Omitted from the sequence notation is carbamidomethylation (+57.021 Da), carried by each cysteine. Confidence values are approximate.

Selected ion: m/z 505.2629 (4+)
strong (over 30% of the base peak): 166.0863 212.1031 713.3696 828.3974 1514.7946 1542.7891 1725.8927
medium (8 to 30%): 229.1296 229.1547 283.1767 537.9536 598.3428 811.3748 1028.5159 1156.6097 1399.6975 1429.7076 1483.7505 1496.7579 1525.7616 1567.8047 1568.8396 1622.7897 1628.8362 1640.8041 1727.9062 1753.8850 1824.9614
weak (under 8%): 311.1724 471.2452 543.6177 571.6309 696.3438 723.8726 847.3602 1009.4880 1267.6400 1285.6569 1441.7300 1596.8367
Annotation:
166.0863: y(1) +F
598.3428: b(5)
713.3696: b(6) +D
828.3974: b(7) +D
471.2452: b(8)++ +L
1028.5159: b(9) +S
1156.6097: b(10) +K
1285.6569: b(11) +E
1429.7076: b(13) +SG
1542.7891: b(14) +I
1753.8850: b(17) +PGG
696.3438: b(6)-NH3
811.3748: b(7)-NH3
1267.6400: b(11)-H2O
1525.7616: b(14)-NH3
1514.7946: a(14)
1725.8927: a(17)
212.1031: PGG internal
311.1724: PGGV internal
Peptide: RGLRDDDLSKESGIPGGVF
Confidence: almost certain
Modified residues: none; Calculated monoisotopic mass: 2017.0229 Da; Matched intensity: 66%; Bond coverage: 11 of 18; Protein match: MYG1 protein C27H6.8 (C27H6.8, O17606); Location: 283-301; Organism: Caenorhabditis elegans

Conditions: The sample under study is from Caenorhabditis elegans. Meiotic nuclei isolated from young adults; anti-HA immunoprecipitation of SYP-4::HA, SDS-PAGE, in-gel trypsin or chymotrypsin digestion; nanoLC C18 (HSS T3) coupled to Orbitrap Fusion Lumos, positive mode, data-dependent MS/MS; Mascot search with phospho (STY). Sample conditions: strain: syp-4::ha(ie29); gfp::cosa-1(meIs8); genotype: HA-tagged SYP-4, GFP-tagged COSA-1; material: meiotic nuclei from germline; time: young adult (48 hours after L1); medium: peptone-enriched nematode growth medium with E. coli OP50; treatment: bait: anti-HA antibody (SYP-4::HA); extract: anti-HA immunoprecipitation, in-gel digestion. enzyme=chymotrypsin.